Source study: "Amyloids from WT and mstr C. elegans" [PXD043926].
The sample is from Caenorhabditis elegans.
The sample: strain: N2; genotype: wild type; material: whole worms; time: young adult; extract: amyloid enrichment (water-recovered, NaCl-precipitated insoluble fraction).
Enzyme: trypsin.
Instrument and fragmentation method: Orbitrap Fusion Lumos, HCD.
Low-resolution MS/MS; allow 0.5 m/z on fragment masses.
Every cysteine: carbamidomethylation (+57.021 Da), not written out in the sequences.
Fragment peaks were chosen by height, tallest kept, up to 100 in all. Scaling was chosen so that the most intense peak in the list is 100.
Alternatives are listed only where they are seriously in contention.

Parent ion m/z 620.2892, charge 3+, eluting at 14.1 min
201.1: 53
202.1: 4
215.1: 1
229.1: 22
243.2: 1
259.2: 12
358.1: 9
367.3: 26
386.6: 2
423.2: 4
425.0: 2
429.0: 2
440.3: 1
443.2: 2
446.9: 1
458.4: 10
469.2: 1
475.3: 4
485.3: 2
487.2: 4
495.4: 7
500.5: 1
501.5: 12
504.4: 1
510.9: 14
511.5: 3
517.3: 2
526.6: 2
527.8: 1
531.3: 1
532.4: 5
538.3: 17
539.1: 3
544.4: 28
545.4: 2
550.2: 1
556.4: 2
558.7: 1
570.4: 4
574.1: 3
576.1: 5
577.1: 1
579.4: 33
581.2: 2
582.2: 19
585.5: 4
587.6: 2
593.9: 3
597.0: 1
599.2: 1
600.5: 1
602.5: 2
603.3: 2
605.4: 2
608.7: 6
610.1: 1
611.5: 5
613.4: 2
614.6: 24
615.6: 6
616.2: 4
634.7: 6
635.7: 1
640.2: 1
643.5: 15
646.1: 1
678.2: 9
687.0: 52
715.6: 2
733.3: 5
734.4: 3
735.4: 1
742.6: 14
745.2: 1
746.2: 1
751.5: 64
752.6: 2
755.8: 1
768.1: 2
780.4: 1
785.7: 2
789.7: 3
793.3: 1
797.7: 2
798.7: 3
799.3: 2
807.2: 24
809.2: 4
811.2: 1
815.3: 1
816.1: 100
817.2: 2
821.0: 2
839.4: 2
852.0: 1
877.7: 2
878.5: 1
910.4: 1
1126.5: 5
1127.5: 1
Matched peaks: y4+ at 517.3; y4++ at 259.2; y6+ +SE at 733.3; y6++ at 367.3; y8++ +TD at 475.3; y9++ +A at 510.9; y10++ +H at 579.4; y11++ +Q at 643.5; y12++ +S at 687.0; y12+++ at 458.4; y13++ +E at 751.5; y13+++ at 501.5; y14++ +E at 816.1; y14+++ at 544.4; y15+++ +L at 582.2; b2+ +DL at 229.1; b3+ +E at 358.1; b4+ +E at 487.2; b5+ +S at 574.1; b7+ +QH at 839.4; b10+ +ATD at 1126.5; y13-H2O++ at 742.6; y14-H2O++ at 807.2; a2+ at 201.1; y12-H2O++ or y12-NH3++ at 678.2; prec-H2O+++ at 614.6; y6+ isotope at 734.4; b10+ isotope at 1127.5
First choice: DLEESQHATDSEVRSR
Confidence: 99%
Also possible: none in contention
PTMs: none; Chemical formula: C73H119N25O32; Calculated monoisotopic mass: 1857.8453 Da; Mass error: +0.3 ppm; Backbone bonds with an ion: 10 of 15; Taxon: Caenorhabditis elegans; Neutral mass: 1857.846 Da; Residues whose order the peaks leave open: T9-D10, S11-E12, V13-R16